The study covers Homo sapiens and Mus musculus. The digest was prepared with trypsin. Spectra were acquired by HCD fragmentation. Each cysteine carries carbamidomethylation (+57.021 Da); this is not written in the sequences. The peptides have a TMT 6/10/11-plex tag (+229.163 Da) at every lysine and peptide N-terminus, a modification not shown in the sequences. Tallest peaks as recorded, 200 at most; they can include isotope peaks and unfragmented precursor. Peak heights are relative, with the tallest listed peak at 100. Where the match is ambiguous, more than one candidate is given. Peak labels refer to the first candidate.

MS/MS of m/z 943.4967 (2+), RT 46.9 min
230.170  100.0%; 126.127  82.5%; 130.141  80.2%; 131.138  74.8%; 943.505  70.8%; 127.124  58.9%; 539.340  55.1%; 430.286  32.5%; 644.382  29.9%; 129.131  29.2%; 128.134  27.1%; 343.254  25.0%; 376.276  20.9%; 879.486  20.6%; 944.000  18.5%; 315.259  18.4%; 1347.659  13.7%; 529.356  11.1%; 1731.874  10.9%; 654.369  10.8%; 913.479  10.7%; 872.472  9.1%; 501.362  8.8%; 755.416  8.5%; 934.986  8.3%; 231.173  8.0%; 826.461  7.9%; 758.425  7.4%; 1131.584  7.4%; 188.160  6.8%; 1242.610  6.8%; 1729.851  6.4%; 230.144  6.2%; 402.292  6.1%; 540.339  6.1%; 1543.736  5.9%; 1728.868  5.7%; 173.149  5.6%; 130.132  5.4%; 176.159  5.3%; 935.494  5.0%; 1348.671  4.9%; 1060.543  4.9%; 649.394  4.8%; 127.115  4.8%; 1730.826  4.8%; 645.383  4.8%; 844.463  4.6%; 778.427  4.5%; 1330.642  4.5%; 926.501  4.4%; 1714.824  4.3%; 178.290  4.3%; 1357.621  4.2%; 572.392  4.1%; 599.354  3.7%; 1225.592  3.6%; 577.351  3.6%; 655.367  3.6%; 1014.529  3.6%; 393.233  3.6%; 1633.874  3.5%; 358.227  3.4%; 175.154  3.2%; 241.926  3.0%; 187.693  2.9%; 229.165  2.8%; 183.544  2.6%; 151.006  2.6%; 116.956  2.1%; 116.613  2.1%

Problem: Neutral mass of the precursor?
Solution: 1884.979 Da, which is the difference m/z − 1.00728 multiplied by 2.

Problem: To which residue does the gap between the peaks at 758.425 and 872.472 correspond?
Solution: Difference 114.047, in line with asparagine (N) (residue mass 114.043).

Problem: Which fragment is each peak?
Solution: y1 (376.276), y2 (539.340), y3 (654.369), y4 (755.416), y5 (826.461), y6 (913.479), y7 (1014.529), y9 (1242.610), y10 (1357.621), y12 (1543.736), b1 (343.254), b2 (430.286), b3 (529.356), b4 (644.382), b5 (758.425), b6 (872.472), b8 (1060.543), b9 (1131.584), b11 (1347.659), y9-NH3 (1225.592), b11-NH3 (1330.642), a1 (315.259), a2 (402.292), a3 (501.362), prec-NH3^2+ (934.986), prec^2+ (943.505), tag ion (230.170), reporter ion (126.127), reporter ion (127.124), reporter ion (128.134), reporter ion (129.131), reporter ion (130.132), reporter ion (130.141), reporter ion (131.138), tag ion 13C (231.173), y2 13C (540.339), b4 13C (645.383), y3 13C (655.367), prec-NH3^2+ 13C (935.494), prec^2+ 13C (944.000), b11 13C (1348.671)

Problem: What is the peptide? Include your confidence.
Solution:
#1 LSVDNNTSATDYK (99%)

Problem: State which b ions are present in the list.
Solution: b1, b2, b3, b4, b5, b6, b8, b9 and b11.

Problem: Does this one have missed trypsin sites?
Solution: Count: 0.

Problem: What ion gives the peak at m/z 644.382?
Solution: Assignment for m/z 644.382: b4, i.e. the first 4 residues (LSVD), charge 1+.

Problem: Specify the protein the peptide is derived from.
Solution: Supervillin (Svil, Q8K4L3, Mus musculus), residues 856 to 868.